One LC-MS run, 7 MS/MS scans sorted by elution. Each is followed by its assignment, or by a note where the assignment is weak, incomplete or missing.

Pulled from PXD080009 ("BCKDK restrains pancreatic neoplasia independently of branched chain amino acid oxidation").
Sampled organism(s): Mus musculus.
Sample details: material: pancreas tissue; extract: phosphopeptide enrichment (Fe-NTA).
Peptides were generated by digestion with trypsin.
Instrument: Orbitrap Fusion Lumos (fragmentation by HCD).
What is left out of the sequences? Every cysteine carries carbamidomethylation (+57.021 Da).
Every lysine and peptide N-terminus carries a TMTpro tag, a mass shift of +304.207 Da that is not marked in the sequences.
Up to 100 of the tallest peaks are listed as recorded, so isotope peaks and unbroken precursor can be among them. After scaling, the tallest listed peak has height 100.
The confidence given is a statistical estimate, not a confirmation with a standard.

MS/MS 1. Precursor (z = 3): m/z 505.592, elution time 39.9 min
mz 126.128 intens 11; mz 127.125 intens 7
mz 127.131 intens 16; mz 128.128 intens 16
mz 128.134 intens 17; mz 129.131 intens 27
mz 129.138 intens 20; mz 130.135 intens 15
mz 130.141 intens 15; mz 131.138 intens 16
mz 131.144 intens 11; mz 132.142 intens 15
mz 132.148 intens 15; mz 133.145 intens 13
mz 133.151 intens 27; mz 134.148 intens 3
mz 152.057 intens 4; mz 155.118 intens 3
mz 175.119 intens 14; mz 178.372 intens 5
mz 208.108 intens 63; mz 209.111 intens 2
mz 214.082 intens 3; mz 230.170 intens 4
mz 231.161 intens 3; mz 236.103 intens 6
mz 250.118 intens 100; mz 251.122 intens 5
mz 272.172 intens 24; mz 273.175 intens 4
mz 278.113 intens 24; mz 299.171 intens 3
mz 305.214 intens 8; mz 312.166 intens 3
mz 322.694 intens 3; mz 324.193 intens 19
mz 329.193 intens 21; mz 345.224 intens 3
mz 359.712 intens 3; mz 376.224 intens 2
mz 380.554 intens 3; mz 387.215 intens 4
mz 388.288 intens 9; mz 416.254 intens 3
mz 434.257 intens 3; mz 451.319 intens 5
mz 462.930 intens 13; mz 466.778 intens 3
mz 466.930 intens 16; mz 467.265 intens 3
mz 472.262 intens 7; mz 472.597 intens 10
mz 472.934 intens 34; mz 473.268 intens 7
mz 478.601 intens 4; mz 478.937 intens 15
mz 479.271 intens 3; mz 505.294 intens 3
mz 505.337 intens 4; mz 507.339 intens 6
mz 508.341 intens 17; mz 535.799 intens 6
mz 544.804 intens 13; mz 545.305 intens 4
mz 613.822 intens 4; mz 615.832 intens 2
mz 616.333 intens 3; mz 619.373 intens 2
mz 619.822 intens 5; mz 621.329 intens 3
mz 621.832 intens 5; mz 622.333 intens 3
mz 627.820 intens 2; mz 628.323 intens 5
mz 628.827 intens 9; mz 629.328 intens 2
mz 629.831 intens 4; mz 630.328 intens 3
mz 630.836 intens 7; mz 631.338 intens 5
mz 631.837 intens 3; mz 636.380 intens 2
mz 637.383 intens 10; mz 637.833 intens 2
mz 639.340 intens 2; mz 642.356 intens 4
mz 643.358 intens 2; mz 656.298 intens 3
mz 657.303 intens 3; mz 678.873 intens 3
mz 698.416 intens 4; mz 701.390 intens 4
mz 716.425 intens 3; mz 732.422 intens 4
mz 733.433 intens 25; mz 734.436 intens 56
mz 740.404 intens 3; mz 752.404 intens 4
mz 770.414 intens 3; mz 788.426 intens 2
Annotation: 175.119 [y(1)+] | 329.193 [y(3)+] | 231.161 [b(1)++] | 324.193 [b(3)++] | 359.712 [b(4)++] | 416.254 [b(5)++] | 466.778 [b(6)++] | 312.166 [y(3)-NH3+] | 770.414 [y(8)-H3PO4+] | 701.390 [b(4)-NH3+] | 544.804 [b(8)-H3PO4++] | 472.934 [precursor-H3PO4+++] | 305.214 [cleaved tag] | 126.128 [reporter ion] | 127.125 [reporter ion] | 127.131 [reporter ion] | 128.128 [reporter ion] | 128.134 [reporter ion] | 129.131 [reporter ion] | 129.138 [reporter ion] | 130.135 [reporter ion] | 130.141 [reporter ion] | 131.138 [reporter ion] | 131.144 [reporter ion] | 132.142 [reporter ion] | 132.148 [reporter ion] | 133.145 [reporter ion] | 133.151 [reporter ion] | 134.148 [reporter ion] | 473.268 [precursor-H3PO4+++ 13C] | 545.305 [b(8)-H3PO4++ 13C]
Proposed sequence: RADALTSS(ph)PGR - 65%; RADALTS(ph)SPGR - 30%
The peaks do not settle the modification site.

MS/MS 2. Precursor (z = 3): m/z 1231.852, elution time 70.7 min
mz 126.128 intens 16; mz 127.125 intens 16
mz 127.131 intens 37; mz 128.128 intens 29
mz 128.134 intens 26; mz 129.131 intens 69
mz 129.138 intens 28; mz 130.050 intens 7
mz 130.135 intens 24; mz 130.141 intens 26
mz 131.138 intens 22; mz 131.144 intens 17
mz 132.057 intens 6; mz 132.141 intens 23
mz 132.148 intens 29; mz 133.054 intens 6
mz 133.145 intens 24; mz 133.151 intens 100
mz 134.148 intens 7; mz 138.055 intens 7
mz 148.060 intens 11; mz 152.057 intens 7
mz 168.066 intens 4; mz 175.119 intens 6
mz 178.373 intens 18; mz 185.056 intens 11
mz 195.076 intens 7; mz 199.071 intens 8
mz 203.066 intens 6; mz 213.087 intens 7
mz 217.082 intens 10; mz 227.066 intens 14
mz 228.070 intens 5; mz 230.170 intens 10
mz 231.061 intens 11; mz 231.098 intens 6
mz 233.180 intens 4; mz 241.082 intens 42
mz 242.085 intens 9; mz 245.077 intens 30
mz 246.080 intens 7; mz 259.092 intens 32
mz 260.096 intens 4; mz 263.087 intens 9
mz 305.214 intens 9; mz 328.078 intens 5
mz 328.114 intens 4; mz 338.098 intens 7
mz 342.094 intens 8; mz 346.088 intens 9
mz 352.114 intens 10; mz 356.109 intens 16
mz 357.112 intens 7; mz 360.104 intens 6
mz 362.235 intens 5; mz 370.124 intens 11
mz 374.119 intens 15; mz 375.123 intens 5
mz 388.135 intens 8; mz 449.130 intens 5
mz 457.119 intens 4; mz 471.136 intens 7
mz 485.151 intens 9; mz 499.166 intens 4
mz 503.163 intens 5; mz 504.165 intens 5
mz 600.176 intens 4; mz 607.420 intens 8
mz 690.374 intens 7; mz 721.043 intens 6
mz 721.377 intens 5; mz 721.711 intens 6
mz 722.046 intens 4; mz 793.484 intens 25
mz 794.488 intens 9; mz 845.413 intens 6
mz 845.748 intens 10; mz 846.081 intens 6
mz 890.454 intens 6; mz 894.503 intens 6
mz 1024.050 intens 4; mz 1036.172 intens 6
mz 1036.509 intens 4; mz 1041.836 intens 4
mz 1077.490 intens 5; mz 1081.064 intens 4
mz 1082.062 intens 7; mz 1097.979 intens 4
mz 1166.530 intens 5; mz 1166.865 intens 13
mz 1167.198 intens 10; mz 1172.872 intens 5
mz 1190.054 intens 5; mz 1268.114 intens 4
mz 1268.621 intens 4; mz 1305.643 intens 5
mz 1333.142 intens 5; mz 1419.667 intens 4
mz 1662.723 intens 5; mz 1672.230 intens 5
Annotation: 175.119 [y(1)+] | 607.420 [y(2)+] | 793.484 [y(4)+] | 362.235 [b(1)+] | 690.374 [b(4)+] | 890.454 [b(6)+] | 305.214 [cleaved tag] | 126.128 [reporter ion] | 127.125 [reporter ion] | 127.131 [reporter ion] | 128.128 [reporter ion] | 128.134 [reporter ion] | 129.131 [reporter ion] | 129.138 [reporter ion] | 130.135 [reporter ion] | 130.141 [reporter ion] | 131.138 [reporter ion] | 131.144 [reporter ion] | 132.141 [reporter ion] | 132.148 [reporter ion] | 133.145 [reporter ion] | 133.151 [reporter ion] | 134.148 [reporter ion] | 794.488 [y(4)+ 13C]
Proposed sequence: GAQEAEENPDADREFDDES(ph)S(ph)EDGEKR - 90%

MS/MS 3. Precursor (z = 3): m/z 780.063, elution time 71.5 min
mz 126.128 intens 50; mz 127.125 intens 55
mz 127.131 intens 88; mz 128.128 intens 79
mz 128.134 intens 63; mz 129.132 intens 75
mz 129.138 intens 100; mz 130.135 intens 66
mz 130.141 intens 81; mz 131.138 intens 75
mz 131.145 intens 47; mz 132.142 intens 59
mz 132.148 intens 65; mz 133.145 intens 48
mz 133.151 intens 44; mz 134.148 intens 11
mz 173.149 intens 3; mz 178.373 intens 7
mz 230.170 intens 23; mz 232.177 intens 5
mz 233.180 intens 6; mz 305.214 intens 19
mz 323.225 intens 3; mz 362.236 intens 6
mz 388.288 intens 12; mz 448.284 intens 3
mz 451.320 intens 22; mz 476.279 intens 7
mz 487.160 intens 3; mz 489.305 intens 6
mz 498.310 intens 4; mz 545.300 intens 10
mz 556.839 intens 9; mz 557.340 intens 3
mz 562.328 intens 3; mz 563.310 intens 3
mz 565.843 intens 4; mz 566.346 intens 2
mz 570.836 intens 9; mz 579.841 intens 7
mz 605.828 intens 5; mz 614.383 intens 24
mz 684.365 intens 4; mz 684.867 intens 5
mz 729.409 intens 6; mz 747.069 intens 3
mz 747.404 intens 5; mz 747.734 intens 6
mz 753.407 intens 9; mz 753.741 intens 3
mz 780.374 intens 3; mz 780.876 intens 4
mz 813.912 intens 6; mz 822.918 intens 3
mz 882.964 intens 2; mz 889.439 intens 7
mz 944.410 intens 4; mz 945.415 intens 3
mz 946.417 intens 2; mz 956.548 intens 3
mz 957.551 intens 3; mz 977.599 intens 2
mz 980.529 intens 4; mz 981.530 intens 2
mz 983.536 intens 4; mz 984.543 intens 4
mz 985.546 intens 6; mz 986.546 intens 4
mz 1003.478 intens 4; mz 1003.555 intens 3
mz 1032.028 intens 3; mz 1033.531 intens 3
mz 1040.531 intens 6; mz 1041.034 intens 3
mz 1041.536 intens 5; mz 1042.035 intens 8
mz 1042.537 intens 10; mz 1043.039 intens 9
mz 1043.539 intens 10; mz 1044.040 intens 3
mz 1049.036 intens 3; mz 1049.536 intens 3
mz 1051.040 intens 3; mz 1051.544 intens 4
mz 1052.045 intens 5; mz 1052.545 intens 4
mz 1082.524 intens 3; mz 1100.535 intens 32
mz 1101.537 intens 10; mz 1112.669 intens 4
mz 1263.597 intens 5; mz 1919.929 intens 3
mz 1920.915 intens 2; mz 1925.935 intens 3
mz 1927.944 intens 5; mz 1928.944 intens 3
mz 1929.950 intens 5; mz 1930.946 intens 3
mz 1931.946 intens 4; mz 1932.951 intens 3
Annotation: 451.320 [y(1)+] | 614.383 [y(2)+] | 729.409 [y(3)+] | 889.439 [y(4)+] | 1003.478 [y(5)+] | 1100.535 [y(6)+] | 1263.597 [y(7)+] | 362.236 [b(1)+] | 476.279 [b(2)+] | 1082.524 [y(6)-H2O+] | 882.964 [y(9)-H3PO4++] | 545.300 [b(3)-H3PO4+] | 977.599 [b(4)-H3PO4+] | 489.305 [b(4)-H3PO4++] | 570.836 [b(5)-H3PO4++] | 813.912 [b(9)-H3PO4++] | 448.284 [a(2)+] | 747.404 [precursor-H3PO4+++] | 487.160 [PNCD internal] | 305.214 [cleaved tag] | 126.128 [reporter ion] | 127.125 [reporter ion] | 127.131 [reporter ion] | 128.128 [reporter ion] | 128.134 [reporter ion] | 129.132 [reporter ion] | 129.138 [reporter ion] | 130.135 [reporter ion] | 130.141 [reporter ion] | 131.138 [reporter ion] | 131.145 [reporter ion] | 132.142 [reporter ion] | 132.148 [reporter ion] | 133.145 [reporter ion] | 133.151 [reporter ion] | 134.148 [reporter ion] | 747.734 [precursor-H3PO4+++ 13C] | 1101.537 [y(6)+ 13C]
Proposed sequence: GNS(ph)KYPNCDYK - 99%

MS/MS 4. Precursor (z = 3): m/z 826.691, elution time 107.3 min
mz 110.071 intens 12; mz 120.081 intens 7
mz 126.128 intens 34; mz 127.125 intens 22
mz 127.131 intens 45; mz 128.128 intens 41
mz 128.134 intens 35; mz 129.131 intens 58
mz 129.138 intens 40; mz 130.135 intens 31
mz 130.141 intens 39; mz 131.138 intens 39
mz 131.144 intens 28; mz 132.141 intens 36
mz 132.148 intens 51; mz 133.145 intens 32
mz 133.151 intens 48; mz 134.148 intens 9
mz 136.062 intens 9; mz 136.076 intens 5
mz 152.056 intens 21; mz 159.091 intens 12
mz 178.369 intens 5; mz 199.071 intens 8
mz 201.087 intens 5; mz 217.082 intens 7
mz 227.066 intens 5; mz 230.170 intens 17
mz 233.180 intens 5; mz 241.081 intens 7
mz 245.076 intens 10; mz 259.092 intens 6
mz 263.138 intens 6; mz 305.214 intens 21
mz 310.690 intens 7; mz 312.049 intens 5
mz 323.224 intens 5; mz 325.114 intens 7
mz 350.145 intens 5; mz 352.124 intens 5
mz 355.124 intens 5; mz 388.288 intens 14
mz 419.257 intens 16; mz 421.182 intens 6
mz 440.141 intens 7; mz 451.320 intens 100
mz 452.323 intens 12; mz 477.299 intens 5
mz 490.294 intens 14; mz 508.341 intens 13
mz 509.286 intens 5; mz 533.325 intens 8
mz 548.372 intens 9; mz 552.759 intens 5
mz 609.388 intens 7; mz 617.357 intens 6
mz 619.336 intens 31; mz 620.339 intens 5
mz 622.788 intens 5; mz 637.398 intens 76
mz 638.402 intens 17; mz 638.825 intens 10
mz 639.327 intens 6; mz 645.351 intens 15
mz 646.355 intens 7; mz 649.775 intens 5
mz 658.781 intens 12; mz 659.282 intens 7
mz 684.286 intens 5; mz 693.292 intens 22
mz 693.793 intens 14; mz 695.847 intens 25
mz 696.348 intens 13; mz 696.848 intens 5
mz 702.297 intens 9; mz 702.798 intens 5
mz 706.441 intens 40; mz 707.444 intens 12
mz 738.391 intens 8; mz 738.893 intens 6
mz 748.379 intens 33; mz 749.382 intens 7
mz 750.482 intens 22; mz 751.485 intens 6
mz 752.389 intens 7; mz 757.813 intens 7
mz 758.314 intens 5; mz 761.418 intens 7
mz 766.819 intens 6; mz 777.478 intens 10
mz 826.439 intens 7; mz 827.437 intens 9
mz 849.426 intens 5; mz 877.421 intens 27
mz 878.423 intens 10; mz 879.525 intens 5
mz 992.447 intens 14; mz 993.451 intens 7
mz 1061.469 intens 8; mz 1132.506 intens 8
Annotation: 451.320 [y(1)+] | 637.398 [y(2)+] | 750.482 [y(3)+] | 879.525 [y(4)+] | 419.257 [b(1)+] | 490.294 [b(2)+] | 619.336 [b(3)+] | 748.379 [b(4)+] | 877.421 [b(5)+] | 992.447 [b(6)+] | 310.690 [y(2)-NH3++] | 1061.469 [b(7)-H3PO4+] | 1132.506 [b(8)-H3PO4+] | 849.426 [a(5)+] | 159.091 [imm. W] | 305.214 [cleaved tag] | 126.128 [reporter ion] | 127.125 [reporter ion] | 127.131 [reporter ion] | 128.128 [reporter ion] | 128.134 [reporter ion] | 129.131 [reporter ion] | 129.138 [reporter ion] | 130.135 [reporter ion] | 130.141 [reporter ion] | 131.138 [reporter ion] | 131.144 [reporter ion] | 132.141 [reporter ion] | 132.148 [reporter ion] | 133.145 [reporter ion] | 133.151 [reporter ion] | 134.148 [reporter ion] | 452.323 [y(1)+ 13C] | 620.339 [b(3)+ 13C] | 638.402 [y(2)+ 13C] | 749.382 [b(4)+ 13C] | 751.485 [y(3)+ 13C] | 878.423 [b(5)+ 13C] | 993.451 [b(6)+ 13C]
Proposed sequence: NAEEEDS(ph)AS(ph)DSELWK - 50%; NAEEEDS(ph)ASDS(ph)ELWK - 30%; NAEEEDSAS(ph)DS(ph)ELWK - 15%
The peaks do not settle the modification site.

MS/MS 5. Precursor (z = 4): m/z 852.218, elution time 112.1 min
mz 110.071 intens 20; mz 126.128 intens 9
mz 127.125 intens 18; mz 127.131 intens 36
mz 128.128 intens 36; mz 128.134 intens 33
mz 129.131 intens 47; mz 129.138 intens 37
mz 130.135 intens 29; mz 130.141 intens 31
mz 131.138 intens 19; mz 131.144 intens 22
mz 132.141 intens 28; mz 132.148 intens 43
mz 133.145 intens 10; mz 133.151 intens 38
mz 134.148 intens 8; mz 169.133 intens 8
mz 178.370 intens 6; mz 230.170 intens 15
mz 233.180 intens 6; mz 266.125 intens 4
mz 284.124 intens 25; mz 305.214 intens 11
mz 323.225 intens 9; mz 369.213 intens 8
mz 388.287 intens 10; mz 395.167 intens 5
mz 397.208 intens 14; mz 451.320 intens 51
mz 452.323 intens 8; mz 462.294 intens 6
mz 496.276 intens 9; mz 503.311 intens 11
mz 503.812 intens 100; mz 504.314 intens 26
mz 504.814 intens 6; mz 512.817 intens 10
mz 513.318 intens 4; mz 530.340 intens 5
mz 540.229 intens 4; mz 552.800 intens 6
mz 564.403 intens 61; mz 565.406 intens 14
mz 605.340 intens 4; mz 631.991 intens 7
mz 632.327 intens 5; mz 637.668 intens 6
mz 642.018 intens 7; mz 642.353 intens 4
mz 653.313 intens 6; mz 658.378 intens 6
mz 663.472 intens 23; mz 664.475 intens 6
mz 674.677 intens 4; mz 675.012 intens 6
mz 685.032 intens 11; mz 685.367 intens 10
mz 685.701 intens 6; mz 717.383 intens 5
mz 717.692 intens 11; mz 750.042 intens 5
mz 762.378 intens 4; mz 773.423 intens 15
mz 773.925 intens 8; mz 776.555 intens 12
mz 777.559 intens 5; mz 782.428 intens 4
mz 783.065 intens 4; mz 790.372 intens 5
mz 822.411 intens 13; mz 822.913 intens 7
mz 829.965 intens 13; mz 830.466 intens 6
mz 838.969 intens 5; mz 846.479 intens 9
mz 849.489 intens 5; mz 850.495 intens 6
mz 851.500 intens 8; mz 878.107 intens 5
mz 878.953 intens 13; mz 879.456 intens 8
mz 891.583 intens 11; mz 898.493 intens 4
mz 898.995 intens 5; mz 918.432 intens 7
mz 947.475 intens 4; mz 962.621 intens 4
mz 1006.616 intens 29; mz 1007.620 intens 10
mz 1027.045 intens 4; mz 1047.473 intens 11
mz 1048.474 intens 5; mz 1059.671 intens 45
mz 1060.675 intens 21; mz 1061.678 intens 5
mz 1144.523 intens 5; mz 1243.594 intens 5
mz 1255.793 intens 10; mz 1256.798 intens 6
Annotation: 451.320 [y(1)+] | 564.403 [y(2)+] | 663.472 [y(3)+] | 776.555 [y(4)+] | 891.583 [y(5)+] | 962.621 [y(6)+] | 1059.671 [y(7)+] | 530.340 [y(7)++] | 1255.793 [y(9)+] | 462.294 [b(3)++] | 552.800 [b(4)++] | 822.411 [b(9)++] | 878.953 [b(10)++] | 947.475 [b(11)++] | 631.991 [b(11)+++] | 674.677 [b(12)+++] | 717.692 [b(13)+++] | 750.042 [b(14)+++] | 783.065 [b(15)+++] | 1006.616 [b(4)-H3PO4+] | 503.812 [b(4)-H3PO4++] | 658.378 [b(7)-H3PO4++] | 773.423 [b(9)-H3PO4++] | 829.965 [b(10)-H3PO4++] | 898.493 [b(11)-H3PO4++] | 1027.045 [b(13)-H3PO4++] | 266.125 [HQ internal] | 284.124 [PAD internal] | 395.167 [HQE internal] | 397.208 [PADL internal] | 496.276 [PADLV internal] | 540.229 [PPDTE internal] | 653.313 [PPDTEL internal] | 110.071 [imm. H] | 305.214 [cleaved tag] | 126.128 [reporter ion] | 127.125 [reporter ion] | 127.131 [reporter ion] | 128.128 [reporter ion] | 128.134 [reporter ion] | 129.131 [reporter ion] | 129.138 [reporter ion] | 130.135 [reporter ion] | 130.141 [reporter ion] | 131.138 [reporter ion] | 131.144 [reporter ion] | 132.141 [reporter ion] | 132.148 [reporter ion] | 133.145 [reporter ion] | 133.151 [reporter ion] | 134.148 [reporter ion] | 452.323 [y(1)+ 13C] | 504.314 [b(4)-H3PO4++ 13C] | 504.814 [b(4)-H3PO4++ 13C2] | 565.406 [y(2)+ 13C] | 632.327 [b(11)+++ 13C] | 664.475 [y(3)+ 13C] | 675.012 [b(12)+++ 13C] | 773.925 [b(9)-H3PO4++ 13C] | 777.559 [y(4)+ 13C] | 822.913 [b(9)++ 13C] | 830.466 [b(10)-H3PO4++ 13C] | 879.456 [b(10)++ 13C] | 898.995 [b(11)-H3PO4++ 13C] | 1007.620 [b(4)-H3PO4+ 13C] | 1060.675 [y(7)+ 13C] | 1061.678 [y(7)+ 13C2] | 1256.798 [y(9)+ 13C]
Proposed sequence: GEKT(ph)PPDTELHQEPVPADLVLK - 99%

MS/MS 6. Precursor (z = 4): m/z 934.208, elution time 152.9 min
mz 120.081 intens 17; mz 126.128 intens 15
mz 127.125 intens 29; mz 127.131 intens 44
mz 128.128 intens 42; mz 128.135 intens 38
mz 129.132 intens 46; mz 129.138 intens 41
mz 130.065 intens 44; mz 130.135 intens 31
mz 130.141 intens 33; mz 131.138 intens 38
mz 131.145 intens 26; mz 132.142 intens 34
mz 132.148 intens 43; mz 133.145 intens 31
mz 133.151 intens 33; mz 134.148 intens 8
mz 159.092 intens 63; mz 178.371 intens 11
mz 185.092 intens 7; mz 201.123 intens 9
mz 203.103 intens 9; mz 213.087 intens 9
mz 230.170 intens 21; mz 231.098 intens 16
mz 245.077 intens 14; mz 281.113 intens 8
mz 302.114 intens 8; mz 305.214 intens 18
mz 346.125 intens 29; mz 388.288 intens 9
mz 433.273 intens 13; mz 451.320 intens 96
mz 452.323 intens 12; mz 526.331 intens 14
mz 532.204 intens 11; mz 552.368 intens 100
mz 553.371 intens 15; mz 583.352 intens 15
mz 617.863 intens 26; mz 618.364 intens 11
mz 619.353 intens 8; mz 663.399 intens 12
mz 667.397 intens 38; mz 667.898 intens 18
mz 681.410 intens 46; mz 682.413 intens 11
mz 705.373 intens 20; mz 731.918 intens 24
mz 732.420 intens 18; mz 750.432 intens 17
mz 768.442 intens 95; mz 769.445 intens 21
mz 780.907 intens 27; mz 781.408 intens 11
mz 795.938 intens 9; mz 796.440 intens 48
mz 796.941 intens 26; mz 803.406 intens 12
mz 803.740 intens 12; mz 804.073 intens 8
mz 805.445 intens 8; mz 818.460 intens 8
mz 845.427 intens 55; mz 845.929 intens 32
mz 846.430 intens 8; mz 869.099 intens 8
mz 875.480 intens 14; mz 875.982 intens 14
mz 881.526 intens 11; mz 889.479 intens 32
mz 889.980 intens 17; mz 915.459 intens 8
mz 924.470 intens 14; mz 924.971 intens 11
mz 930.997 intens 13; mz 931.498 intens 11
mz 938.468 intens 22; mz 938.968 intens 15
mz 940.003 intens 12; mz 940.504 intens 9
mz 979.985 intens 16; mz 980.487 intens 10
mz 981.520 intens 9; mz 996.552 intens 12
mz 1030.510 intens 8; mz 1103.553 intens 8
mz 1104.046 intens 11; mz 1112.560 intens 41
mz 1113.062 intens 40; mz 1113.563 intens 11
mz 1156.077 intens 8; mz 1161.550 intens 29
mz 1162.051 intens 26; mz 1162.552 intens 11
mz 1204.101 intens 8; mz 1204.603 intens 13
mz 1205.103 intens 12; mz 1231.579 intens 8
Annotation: 451.320 [y(1)+] | 552.368 [y(2)+] | 681.410 [y(3)+] | 768.442 [y(4)+] | 881.526 [y(5)+] | 996.552 [y(6)+] | 433.273 [b(2)+] | 619.353 [b(3)+] | 526.331 [b(4)++] | 583.352 [b(5)++] | 780.907 [b(8)++] | 845.427 [b(9)++] | 938.468 [b(10)++] | 1161.550 [b(14)++] | 663.399 [y(3)-H2O+] | 750.432 [y(4)-H2O+] | 617.863 [b(6)-H3PO4++] | 667.397 [b(7)-H3PO4++] | 731.918 [b(8)-H3PO4++] | 796.440 [b(9)-H3PO4++] | 889.479 [b(10)-H3PO4++] | 940.003 [b(11)-H3PO4++] | 979.985 [b(11)-H2O++] | 1030.510 [b(12)-H2O++] | 1112.560 [b(14)-H3PO4++] | 185.092 [TT-H2O internal] | 201.123 [LS internal] | 203.103 [TT internal] | 213.087 [TE-H2O internal] | 231.098 [TE internal] | 245.077 [ED internal] | 302.114 [DW internal] | 346.125 [TED internal] | 532.204 [TEDW internal] | 159.092 [imm. W] | 305.214 [cleaved tag] | 126.128 [reporter ion] | 127.125 [reporter ion] | 127.131 [reporter ion] | 128.128 [reporter ion] | 128.135 [reporter ion] | 129.132 [reporter ion] | 129.138 [reporter ion] | 130.135 [reporter ion] | 130.141 [reporter ion] | 131.138 [reporter ion] | 131.145 [reporter ion] | 132.142 [reporter ion] | 132.148 [reporter ion] | 133.145 [reporter ion] | 133.151 [reporter ion] | 134.148 [reporter ion] | 452.323 [y(1)+ 13C] | 553.371 [y(2)+ 13C] | 618.364 [b(6)-H3PO4++ 13C] | 667.898 [b(7)-H3PO4++ 13C] | 682.413 [y(3)+ 13C] | 732.420 [b(8)-H3PO4++ 13C] | 769.445 [y(4)+ 13C] | 781.408 [b(8)++ 13C] | 796.941 [b(9)-H3PO4++ 13C] | 845.929 [b(9)++ 13C] | 846.430 [b(9)++ 13C2] | 889.980 [b(10)-H3PO4++ 13C] | 938.968 [b(10)++ 13C] | 940.504 [b(11)-H3PO4++ 13C] | 980.487 [b(11)-H2O++ 13C] | 1113.062 [b(14)-H3PO4++ 13C] | 1113.563 [b(14)-H3PO4++ 13C2] | 1162.051 [b(14)++ 13C] | 1162.552 [b(14)++ 13C2]
Proposed sequence: GAWKNS(ph)VEEWTTEDWTEDLSETK - 99%

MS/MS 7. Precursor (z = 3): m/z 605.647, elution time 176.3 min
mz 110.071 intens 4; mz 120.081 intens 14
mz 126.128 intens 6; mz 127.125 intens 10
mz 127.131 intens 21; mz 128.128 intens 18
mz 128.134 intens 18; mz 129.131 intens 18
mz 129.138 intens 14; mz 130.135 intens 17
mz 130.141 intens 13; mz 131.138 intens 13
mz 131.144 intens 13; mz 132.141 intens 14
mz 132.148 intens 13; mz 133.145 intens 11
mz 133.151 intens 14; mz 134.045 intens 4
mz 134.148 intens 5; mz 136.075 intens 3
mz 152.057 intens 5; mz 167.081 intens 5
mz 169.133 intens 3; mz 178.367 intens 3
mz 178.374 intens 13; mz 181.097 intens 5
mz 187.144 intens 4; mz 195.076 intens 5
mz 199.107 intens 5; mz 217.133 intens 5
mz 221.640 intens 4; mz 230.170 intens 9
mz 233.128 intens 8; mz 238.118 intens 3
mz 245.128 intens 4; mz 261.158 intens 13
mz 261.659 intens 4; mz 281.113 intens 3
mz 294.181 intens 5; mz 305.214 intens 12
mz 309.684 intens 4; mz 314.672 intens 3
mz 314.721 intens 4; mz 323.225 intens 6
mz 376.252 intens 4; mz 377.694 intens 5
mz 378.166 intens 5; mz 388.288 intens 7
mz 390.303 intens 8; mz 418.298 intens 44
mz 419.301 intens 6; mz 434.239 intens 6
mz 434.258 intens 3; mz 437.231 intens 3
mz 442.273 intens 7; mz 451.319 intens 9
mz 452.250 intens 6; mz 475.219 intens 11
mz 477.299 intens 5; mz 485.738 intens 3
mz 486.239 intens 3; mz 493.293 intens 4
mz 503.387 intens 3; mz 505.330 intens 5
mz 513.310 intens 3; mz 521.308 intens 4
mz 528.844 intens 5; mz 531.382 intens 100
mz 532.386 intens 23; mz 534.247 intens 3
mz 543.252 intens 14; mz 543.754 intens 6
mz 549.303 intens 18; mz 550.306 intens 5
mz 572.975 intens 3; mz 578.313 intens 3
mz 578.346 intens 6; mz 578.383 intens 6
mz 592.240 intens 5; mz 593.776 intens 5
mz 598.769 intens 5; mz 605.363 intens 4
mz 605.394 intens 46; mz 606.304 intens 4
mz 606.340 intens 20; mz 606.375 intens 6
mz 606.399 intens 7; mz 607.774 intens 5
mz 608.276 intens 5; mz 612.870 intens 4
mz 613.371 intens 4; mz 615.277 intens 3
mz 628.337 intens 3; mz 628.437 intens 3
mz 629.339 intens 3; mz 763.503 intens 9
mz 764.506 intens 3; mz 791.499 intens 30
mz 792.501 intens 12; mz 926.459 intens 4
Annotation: 281.113 [y(2)+] | 378.166 [y(3)+] | 475.219 [y(4)+] | 418.298 [b(1)+] | 531.382 [b(2)+] | 628.437 [b(3)+] | 791.499 [b(4)+] | 615.277 [y(6)-H3PO4+] | 926.459 [y(9)-H3PO4+] | 390.303 [a(1)+] | 503.387 [a(2)+] | 763.503 [a(4)+] | 120.081 [imm. F] | 136.075 [imm. Y] | 305.214 [cleaved tag] | 126.128 [reporter ion] | 127.125 [reporter ion] | 127.131 [reporter ion] | 128.128 [reporter ion] | 128.134 [reporter ion] | 129.131 [reporter ion] | 129.138 [reporter ion] | 130.135 [reporter ion] | 130.141 [reporter ion] | 131.138 [reporter ion] | 131.144 [reporter ion] | 132.141 [reporter ion] | 132.148 [reporter ion] | 133.145 [reporter ion] | 133.151 [reporter ion] | 134.148 [reporter ion] | 419.301 [b(1)+ 13C] | 532.386 [b(2)+ 13C] | 764.506 [a(4)+ 13C] | 792.501 [b(4)+ 13C]
Proposed sequence: LLPYPTLAS(ph)PPFD - 70%; LLPYPT(ph)LASPPFD - 25%
The peaks do not settle the modification site.